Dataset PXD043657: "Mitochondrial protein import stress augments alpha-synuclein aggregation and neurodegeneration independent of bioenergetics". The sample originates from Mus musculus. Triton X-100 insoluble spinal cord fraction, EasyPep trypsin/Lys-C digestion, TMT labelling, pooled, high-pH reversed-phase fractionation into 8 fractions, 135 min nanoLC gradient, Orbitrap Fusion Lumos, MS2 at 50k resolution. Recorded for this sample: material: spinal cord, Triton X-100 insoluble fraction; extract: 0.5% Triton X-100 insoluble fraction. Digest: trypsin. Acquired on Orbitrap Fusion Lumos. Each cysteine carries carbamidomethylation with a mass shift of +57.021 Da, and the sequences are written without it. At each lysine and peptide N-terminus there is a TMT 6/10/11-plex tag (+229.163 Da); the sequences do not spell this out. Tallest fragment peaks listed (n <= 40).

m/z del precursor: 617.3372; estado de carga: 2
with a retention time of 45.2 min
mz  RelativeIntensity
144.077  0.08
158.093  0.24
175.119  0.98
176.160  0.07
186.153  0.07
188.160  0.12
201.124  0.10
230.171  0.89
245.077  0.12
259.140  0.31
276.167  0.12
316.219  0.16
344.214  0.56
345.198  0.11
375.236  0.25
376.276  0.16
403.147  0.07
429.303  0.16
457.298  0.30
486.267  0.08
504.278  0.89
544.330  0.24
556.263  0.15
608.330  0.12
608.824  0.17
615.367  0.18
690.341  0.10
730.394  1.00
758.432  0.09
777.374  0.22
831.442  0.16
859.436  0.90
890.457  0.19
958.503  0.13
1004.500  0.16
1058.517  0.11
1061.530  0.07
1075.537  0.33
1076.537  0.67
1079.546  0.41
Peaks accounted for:
175.119	y1+ +R
276.167	y2+ +T
375.236	y3+ +V
504.278	y4+ +E
690.341	y6+ +AD
777.374	y7+ +S
890.457	y8+ +L
344.214	b1+ +N
457.298	b2+ +L
544.330	b3+ +S
615.367	b4+ +A
730.394	b5+ +D
859.436	b6+ +E
958.503	b7+ +V
158.093	y1-NH3+
259.140	y2-NH3+
486.267	y4-H2O+
316.219	a1+
429.303	a2+
831.442	a6+
608.330	prec-H2O++
608.824	prec-NH3++
201.124	int(LS)
245.077	int(DE)
403.147	int(SADE)
230.171	tag ion
Shortlist:
1) NLSADEVTR | almost certain
PTMs: only the fixed ones
Formula: C48[13C]4H89N14[15N]O19
Precursor mass error: +2.8 ppm
Backbone bonds with an ion: 8 of 8
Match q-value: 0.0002
Protein match: NADH dehydrogenase [ubiquinone] 1 alpha subcomplex subunit 2 (Ndufa2, Q9CQ75)
Location: 81-89
Protein's organism: Mus musculus
Observed mass: 1232.660 Da
Specificity: one end was not made by the enzyme
Order taken from the database: none